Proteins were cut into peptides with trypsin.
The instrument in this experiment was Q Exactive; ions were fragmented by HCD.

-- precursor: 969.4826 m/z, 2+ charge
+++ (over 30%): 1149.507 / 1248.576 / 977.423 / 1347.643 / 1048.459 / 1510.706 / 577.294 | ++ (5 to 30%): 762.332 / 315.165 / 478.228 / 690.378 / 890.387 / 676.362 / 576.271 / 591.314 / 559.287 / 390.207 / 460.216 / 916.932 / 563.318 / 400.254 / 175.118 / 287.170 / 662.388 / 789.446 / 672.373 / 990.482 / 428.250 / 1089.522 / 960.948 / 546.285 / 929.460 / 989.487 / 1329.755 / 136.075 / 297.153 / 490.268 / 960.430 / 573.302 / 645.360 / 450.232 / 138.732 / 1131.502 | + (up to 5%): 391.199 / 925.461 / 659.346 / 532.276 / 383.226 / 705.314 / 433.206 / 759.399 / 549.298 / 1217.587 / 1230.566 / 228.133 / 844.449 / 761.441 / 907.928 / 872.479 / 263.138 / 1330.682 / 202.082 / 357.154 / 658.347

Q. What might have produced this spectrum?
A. ISGGLYVVTASQGEGESQR
Confidence: 99%

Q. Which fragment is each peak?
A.
m/z 136.075: immonium Y
m/z 175.118: y1
m/z 202.082: int. SGG
m/z 228.133: int. GGL
m/z 263.138: int. YV
m/z 287.170: a4
m/z 297.153: b4-H2O
m/z 315.165: b4
m/z 390.207: y3
m/z 391.199: int. GGLY
m/z 400.254: a5
m/z 428.250: b5
m/z 563.318: a6
m/z 573.302: b6-H2O
m/z 576.271: y5
m/z 591.314: b6
m/z 662.388: a7
m/z 672.373: b7-H2O
m/z 690.378: b7
m/z 705.314: y6
m/z 762.332: y7
m/z 789.446: b8
m/z 872.479: b9-H2O
m/z 890.387: y8
m/z 977.423: y9
m/z 1048.459: y10
m/z 1131.502: y11-H2O
m/z 1149.507: y11
m/z 1230.566: y12-H2O
m/z 1248.576: y12
m/z 1347.643: y13
m/z 1510.706: y14